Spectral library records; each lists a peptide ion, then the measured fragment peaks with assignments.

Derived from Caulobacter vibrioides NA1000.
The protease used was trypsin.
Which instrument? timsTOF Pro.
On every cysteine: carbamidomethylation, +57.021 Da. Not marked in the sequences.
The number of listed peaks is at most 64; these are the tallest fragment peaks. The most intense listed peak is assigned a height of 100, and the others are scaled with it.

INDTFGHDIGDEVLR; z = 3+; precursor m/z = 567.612
> 223.174 6
> 288.203 11 <y2>
> 310.117 12 <internal GHD>
> 313.105 7
> 324.142 7
> 345.201 14
> 351.200 7
> 356.156 6
> 368.429 7
> 383.159 7
> 398.130 6
> 428.199 7
> 458.181 18
> 471.230 8
> 475.174 7
> 495.202 7
> 512.893 7
> 513.240 7
> 516.312 38 <y4>
> 517.327 7
> 518.265 6 <y9-H2O(2+)>
> 530.233 7
> 531.708 7
> 532.153 6
> 533.275 6
> 536.579 7
> 539.267 7
> 542.280 6
> 542.730 6
> 544.323 8
> 546.770 11 <y10-H2O(2+)>
> 549.213 6
> 555.786 16 <y10(2+)>
> 555.935 7
> 595.252 6
> 629.309 12 <y11(2+)>
> 631.339 12 <y5>
> 644.270 6
> 649.324 6
> 655.248 8
> 671.338 14 <y6-NH3>
> 673.260 37
> 680.344 22
> 688.359 58 <y6>
> 719.371 7
> 720.327 7
> 735.395 10
> 738.400 6
> 748.443 6
> 761.405 6
> 770.283 6
> 772.289 6
> 777.347 8
> 786.865 12
> 787.304 15
> 794.374 66 <y14(2+)>
> 801.448 9 <y7>
> 900.375 11 <b8>
> 916.474 43 <y8>
> 982.430 7
> 1053.526 60 <y9>
> 1110.558 40 <y10>
> 1473.697 92 <y13>
> 1587.741 100 <y14>
Posterior probability: 99%

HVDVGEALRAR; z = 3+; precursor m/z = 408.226
> 203.100 11
> 227.099 7
> 237.135 8 <b2>
> 249.120 7
> 272.121 9
> 277.114 7
> 278.146 7
> 293.691 8 <y5(2+)>
> 295.134 8
> 308.156 6
> 312.177 25
> 316.138 5
> 317.158 7
> 327.203 26
> 334.149 6 <b3-H2O>
> 342.406 6
> 355.196 39
> 376.122 12
> 377.210 7
> 378.211 11 <y7-NH3(2+)>
> 385.229 20 <y3-NH3>
> 424.255 85
> 427.207 12
> 428.252 6
> 439.280 7
> 452.227 12
> 463.274 11
> 494.286 16
> 498.305 13
> 498.322 22 <y4-NH3>
> 499.316 12
> 508.254 23 <b5>
> 508.305 7
> 527.295 8
> 529.291 9
> 537.341 6
> 540.286 11
> 543.307 48 <y10(2+)>
> 543.809 54 <y10(2+)+i>
> 547.318 7
> 559.313 8
> 569.350 18 <y5-NH3>
> 586.375 32 <y5>
> 610.267 6
> 616.338 9
> 651.319 6
> 669.331 9
> 674.406 7
> 686.436 6
> 698.391 9 <y6-NH3>
> 699.397 12
> 712.409 28
> 730.415 10
> 741.388 8
> 755.414 78 <y7-NH3>
> 759.401 11
> 772.448 36 <y7>
> 811.483 7
> 830.427 13
> 840.460 6
> 854.484 7 <y8-NH3>
> 871.510 100 <y8>
> 969.508 26 <y9-NH3>
> 986.538 83 <y9>
Posterior probability: 99%